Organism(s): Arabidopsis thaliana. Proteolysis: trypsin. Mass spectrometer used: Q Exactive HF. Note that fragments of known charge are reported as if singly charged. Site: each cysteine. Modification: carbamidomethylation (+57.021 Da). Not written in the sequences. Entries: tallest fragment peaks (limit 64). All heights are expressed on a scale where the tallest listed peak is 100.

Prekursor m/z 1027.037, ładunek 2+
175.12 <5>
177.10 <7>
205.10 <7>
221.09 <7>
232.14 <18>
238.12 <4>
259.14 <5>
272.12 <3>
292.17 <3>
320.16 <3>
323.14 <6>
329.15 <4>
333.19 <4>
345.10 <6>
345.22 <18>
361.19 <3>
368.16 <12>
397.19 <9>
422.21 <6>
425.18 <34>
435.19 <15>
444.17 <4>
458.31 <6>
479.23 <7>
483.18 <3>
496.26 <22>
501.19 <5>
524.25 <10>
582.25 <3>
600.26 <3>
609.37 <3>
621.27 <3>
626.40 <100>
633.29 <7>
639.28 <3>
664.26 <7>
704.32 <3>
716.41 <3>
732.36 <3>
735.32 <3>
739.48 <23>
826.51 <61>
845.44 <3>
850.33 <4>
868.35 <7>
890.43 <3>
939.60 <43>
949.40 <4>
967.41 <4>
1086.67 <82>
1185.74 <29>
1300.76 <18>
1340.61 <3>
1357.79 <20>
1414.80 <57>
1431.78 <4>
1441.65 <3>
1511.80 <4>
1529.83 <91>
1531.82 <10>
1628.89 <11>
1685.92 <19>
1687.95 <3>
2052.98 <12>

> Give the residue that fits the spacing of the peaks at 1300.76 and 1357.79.
The match is glycine (G): gap 57.03, residue mass 57.02.

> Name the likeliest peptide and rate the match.
GFYGVDGGDVFLSLPALLGR
Certainty: 99%

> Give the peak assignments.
{"175.12": "y(1)", "177.10": "a(2)", "205.10": "b(2)", "221.09": "int. YG", "232.14": "y(2)", "272.12": "int. GVD", "320.16": "int. YGV", "329.15": "int. GVDG", "345.10": "int. DGGD", "345.22": "y(3)", "368.16": "b(3)", "397.19": "a(4)", "425.18": "b(4)", "435.19": "int. YGVD", "458.31": "y(4)", "496.26": "a(5)", "524.25": "b(5)", "609.37": "y(6)-NH3", "621.27": "b(6)-H2O", "626.40": "y(6)", "639.28": "b(6)", "735.32": "b(8)-H2O", "739.48": "y(7)", "826.51": "y(8)", "850.33": "b(9)-H2O", "868.35": "b(9)", "939.60": "y(9)", "949.40": "b(10)-H2O", "967.41": "b(10)", "1086.67": "y(10)", "1185.74": "y(11)", "1300.76": "y(12)", "1357.79": "y(13)", "1414.80": "y(14)", "1529.83": "y(15)", "1628.89": "y(16)", "1685.92": "y(17)"}

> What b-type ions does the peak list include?
b2, b3, b4, b5, b6, b9 and b10.